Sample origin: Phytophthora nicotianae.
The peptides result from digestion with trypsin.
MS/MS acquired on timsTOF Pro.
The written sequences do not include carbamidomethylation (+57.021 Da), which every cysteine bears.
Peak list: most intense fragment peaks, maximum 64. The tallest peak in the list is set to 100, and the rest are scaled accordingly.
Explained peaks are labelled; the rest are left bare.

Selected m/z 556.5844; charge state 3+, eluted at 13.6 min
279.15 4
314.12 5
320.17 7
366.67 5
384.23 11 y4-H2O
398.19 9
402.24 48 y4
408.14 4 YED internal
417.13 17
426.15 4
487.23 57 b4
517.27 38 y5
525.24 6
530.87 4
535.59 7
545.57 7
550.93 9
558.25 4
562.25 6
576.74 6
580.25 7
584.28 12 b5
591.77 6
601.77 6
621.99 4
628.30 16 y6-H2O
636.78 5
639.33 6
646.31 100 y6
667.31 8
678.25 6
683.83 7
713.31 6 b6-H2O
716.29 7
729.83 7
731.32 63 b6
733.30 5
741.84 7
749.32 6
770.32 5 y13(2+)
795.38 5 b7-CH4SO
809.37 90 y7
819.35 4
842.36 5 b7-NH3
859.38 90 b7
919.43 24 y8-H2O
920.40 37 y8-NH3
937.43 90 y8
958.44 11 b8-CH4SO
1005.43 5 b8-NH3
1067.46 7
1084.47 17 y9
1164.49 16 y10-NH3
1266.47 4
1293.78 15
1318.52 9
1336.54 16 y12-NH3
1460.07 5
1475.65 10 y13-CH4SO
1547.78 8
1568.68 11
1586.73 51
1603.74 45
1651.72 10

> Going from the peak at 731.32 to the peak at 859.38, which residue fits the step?
The separation is 128.06, consistent with glutamine (Q) at residue mass 128.06.

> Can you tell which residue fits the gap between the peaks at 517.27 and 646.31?
The interval measures 129.04 and matches glutamate (E), residue mass 129.04.

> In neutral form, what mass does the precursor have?
That works out to 1666.731 Da: (m/z − 1.00728) × 3.

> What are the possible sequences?
KWDGPM(+15.99)QYEDPTGK
Match confidence: near certain, 99%